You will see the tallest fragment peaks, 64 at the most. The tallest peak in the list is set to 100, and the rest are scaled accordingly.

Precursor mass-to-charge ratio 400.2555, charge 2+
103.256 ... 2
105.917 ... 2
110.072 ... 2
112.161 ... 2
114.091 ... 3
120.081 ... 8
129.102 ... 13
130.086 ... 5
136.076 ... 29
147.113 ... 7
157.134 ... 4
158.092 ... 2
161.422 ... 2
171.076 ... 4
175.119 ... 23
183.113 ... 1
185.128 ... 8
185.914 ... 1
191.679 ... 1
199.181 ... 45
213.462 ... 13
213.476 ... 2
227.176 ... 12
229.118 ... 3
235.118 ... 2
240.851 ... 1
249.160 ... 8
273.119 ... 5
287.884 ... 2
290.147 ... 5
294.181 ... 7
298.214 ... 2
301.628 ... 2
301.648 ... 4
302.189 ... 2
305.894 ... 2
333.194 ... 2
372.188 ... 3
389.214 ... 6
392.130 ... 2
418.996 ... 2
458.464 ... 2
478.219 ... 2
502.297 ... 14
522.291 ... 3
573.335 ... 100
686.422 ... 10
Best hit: LIALVDR
P(correct): 99%
Could also be: n/a
Formula: C36H66N10O10
Mass error: +0.1 ppm
Bonds covered: 6 of 6
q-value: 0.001
Measured neutral mass: 798.496 Da
Specificity: one end was not made by the enzyme
Order taken from the database: none
Peak labels:
157.134  int(IA-CO)
158.092  y1-NH3+
175.119  y1+
185.128  int(IA)
199.181  a2+
227.176  b2+
273.119  y2-NH3+
290.147  y2+
298.214  b3+
372.188  y3-NH3+
389.214  y3+
502.297  y4+
573.335  y5+
686.422  y6+

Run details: The proteins had been digested by trypsin. MS used: Q Exactive HF-X. Fragment peaks have been charge-reduced to 1+ wherever their charge could be determined.